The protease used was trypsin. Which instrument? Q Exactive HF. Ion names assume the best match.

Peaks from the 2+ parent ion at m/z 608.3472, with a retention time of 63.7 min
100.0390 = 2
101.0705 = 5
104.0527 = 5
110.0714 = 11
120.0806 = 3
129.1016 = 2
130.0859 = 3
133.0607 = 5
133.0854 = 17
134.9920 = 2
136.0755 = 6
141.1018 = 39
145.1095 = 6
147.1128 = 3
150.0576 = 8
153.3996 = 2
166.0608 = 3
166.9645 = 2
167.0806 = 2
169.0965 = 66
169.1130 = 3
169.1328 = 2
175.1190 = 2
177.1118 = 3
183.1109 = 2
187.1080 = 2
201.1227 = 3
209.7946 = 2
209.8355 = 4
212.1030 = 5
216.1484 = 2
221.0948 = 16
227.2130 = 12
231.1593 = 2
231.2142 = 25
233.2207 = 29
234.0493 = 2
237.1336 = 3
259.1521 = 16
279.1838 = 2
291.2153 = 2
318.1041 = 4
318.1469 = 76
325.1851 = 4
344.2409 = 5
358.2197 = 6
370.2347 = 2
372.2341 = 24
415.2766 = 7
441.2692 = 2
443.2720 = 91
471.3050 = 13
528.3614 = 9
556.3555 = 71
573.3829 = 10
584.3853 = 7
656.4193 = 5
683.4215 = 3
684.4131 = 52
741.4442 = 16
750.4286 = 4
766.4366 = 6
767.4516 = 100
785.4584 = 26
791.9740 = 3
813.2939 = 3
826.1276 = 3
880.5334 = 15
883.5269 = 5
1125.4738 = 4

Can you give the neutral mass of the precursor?
Take the m/z, subtract 1.00728, multiply what remains by 2, and you get 1214.680 Da.

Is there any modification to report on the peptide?
Yes. The peptide carries the following: an iTRAQ 4-plex tag on the N-terminus.

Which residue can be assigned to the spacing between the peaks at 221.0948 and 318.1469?
With a residue mass of 97.0528, proline (P) matches the gap of 97.0521.

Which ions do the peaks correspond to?
imm. Q	101.0705
imm. M	104.0527
PA-CO internal	141.1018
tag ion	145.1095
y1	150.0576
PA internal	169.0965
y2	221.0948
a1	231.1593
b1	259.1521
y3	318.1469
a2	344.2409
b2	372.2341
a3	415.2766
b3	443.2720
a4	528.3614
b4	556.3555
a5	656.4193
b5	684.4131
b6-H2O	767.4516
b6	785.4584
b7-H2O	880.5334

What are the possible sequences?
(itraq4)-NLALQTLPAM
Est. probability: 99%
Other possibilities: nothing close

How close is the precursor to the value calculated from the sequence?
-1.3 ppm, based on a calculated m/z of 608.3480.

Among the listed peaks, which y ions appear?
y1, y2 and y3.